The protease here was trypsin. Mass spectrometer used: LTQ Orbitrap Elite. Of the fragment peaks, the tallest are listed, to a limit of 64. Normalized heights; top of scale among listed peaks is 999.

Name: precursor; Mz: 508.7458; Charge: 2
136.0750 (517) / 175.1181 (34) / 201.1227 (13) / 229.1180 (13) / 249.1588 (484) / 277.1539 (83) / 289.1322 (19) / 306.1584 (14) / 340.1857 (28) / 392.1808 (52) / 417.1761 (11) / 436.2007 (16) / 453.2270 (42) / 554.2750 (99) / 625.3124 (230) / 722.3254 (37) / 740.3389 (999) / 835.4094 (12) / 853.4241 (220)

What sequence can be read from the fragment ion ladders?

In neutral form, the 2+ precursor at m/z 508.7458 has a mass of 1015.477 Da.

y series, C-terminal residue first, counted from water plus a proton (19.018):
y1 175.1181: +156.1003 = R
y2 306.1584: +131.0403 = M
y3 453.2270: +147.0686 = F
y4 554.2750: +101.0480 = T
y5 625.3124: +71.0374 = A
y6 740.3389: +115.0265 = D
y7 853.4241: +113.0852 = L/I
Remaining mass between the last y ion and MH+: 163.06 = Y

b ions in order from the N-terminus, measured from a proton (1.007):
b2 277.1539: +276.1466 = a gap (could be L/I + Y, in either order)
b3 392.1808: +115.0269 = D

Result: YLDATFMR, 1015.480 Da (calculated). Caveat: nothing in these steps tells L from I.

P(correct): 99%
Marked peaks: 136.0750 imm Y, 175.1181 y1, 201.1227 LD-CO internal, 229.1180 LD internal, 249.1588 a2, 277.1539 b2, 289.1322 y2-NH3, 306.1584 y2, 392.1808 b3, 436.2007 y3-NH3, 453.2270 y3, 554.2750 y4, 625.3124 y5, 722.3254 y6-H2O, 740.3389 y6, 835.4094 y7-H2O, 853.4241 y7